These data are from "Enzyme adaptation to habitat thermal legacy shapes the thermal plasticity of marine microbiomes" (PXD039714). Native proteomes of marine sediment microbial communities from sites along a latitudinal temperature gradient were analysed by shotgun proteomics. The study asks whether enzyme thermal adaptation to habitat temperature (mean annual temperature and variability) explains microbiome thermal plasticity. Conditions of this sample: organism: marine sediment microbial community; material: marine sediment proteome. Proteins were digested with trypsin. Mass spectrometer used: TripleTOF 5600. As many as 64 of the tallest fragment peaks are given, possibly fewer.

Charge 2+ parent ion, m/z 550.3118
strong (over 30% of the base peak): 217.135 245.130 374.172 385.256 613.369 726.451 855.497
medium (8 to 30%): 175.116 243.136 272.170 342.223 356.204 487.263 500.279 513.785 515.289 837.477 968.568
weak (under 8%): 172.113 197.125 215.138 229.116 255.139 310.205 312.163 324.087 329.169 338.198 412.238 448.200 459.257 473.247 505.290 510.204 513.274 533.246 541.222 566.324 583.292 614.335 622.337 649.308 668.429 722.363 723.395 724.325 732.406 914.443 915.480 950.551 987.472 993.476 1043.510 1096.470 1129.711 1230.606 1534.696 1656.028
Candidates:
1) MLEILDIPR, more likely than not
2) MLELLDIPR, less likely
I/L variants: identical fragment masses.
Measured neutral mass: 1098.609 Da
Ions assigned (best match):
175.12  y1
272.17  y2
385.26  y3
500.28  y4
613.37  y5
726.45  y6
855.50  y7
968.57  y8
245.13  b2
374.17  b3
487.26  b4
255.14  y2-NH3
837.48  y7-H2O
950.55  y8-H2O
217.14  a2
229.12  internal LD